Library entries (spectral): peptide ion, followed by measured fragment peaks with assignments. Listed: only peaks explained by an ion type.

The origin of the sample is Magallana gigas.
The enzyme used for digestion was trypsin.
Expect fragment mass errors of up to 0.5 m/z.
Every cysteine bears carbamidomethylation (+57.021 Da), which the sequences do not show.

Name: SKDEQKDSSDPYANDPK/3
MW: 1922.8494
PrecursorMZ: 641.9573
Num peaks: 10
226.2 2 y2-H2O
244.2 12 y2
402.9 5 y7(2+)
561.0 41 b10(2+)
804.4 16 y7
805.5 7 y7 13C
841.1 100 b15(2+)
855.2 8 y15(2+)
1120.5 7 b10
1121.5 3 b10 13C
ID confidence: 0.99

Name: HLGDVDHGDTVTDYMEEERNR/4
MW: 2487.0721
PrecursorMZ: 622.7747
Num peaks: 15
251.2 14 b2
416.4 8 b8(2+)
423.2 13 b4
524.3 10 b10(2+)
563.8 59 y8(2+)
637.3 21 b6
638.5 9 b6 13C
672.0 19 y10(2+)
681.9 20 b13(2+)
689.5 32 y17(3+)
721.6 13 y11(2+)
746.8 100 y19(3+)
772.1 34 y12(2+)
784.5 57 y20(3+)
858.0 77 y14(2+)
ID confidence: 0.99

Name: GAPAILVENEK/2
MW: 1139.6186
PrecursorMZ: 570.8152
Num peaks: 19
297.3 3 b4
390.3 10 y3
391.3 1 y3 13C
410.3 12 b5
411.4 2 b5 13C
507.0 100 y9(2+)
523.3 16 b6
524.4 5 b6 13C
562.1 7 prec-H2O(2+)
618.4 16 y5
619.3 5 y5 13C
622.4 10 b7
623.4 3 b7 13C
731.4 19 y6
732.4 6 y6 13C
751.5 10 b8
752.5 3 b8 13C
844.5 5 y7
845.6 1 y7 13C
ID confidence: 0.99

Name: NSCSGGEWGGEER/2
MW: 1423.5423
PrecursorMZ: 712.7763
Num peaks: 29
304.2 6 y2
358.2 5 y6-H2O(2+)
362.2 10 b3
433.3 4 y3
490.2 15 y4
547.2 47 y5
548.3 10 y5 13C
612.3 53 y11(2+)
655.9 25 y12(2+)
674.3 7 b7-H2O
675.2 10 b7-NH3
676.4 4 b7-NH3 13C
692.2 10 b7
703.9 100 prec-H2O(2+)
733.3 39 y6
734.3 13 y6 13C
860.2 7 b8-H2O
861.2 10 b8-NH3
862.3 13 y7
878.3 11 b8
879.3 5 b8 13C
919.3 16 y8
920.3 7 y8 13C
976.3 30 y9
977.3 13 y9 13C
1063.4 37 y10
1064.4 16 y10 13C
1223.4 6 y11
1224.5 4 y11 13C
ID confidence: 0.99